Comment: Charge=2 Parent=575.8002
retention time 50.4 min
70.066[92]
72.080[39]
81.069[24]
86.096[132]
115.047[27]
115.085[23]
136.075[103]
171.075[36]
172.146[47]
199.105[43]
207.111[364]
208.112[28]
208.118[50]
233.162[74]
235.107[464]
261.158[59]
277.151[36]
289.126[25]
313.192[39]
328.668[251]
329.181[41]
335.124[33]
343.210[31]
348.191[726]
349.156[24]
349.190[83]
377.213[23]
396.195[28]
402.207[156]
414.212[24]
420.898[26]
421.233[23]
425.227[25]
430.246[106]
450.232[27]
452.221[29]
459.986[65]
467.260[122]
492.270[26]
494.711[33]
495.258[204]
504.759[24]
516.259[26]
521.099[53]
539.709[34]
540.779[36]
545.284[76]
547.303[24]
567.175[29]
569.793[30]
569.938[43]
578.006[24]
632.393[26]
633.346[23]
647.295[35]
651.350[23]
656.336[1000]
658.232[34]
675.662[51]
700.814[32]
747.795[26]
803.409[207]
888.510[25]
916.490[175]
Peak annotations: 343.210 = y(3), 430.246 = y(4), 656.336 = y(6), 328.668 = y(6) 2+, 803.409 = y(7), 402.207 = y(7) 2+, 916.490 = y(8), 235.107 = b(2), 348.191 = b(3), 495.258 = b(4), 450.232 = y(8)-NH3 2+, 207.111 = a(2), 261.158 = LF internal, 70.066 = P immonium, 86.096 = L/I immonium, 136.075 = Y immonium, 208.112 = a(2) M+1
Proposed sequence: AYLFPESPAR (near certain)
Modified residues: none
Theoretical neutral mass: 1149.5819 Da
Explained intensity: 70%
Backbone bonds with an ion: 5 of 9
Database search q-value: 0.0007
Measured neutral mass: 1149.586 Da
Order not fixed by the main ion series: A1-Y2, P5-E6, P8-R10

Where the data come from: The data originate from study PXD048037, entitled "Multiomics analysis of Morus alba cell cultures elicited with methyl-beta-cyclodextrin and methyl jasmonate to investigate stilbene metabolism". The biological material was derived from Morus alba. Experimental condition: material: suspension culture cells; extract: total protein, phenol extraction, tryptic digest; treatment: control (unelicited); time: 24 h. Proteins were subjected to digestion with trypsin. Mass spectrometer: 6550 iFunnel Q-TOF LC/MS. Fragmentation method: CID.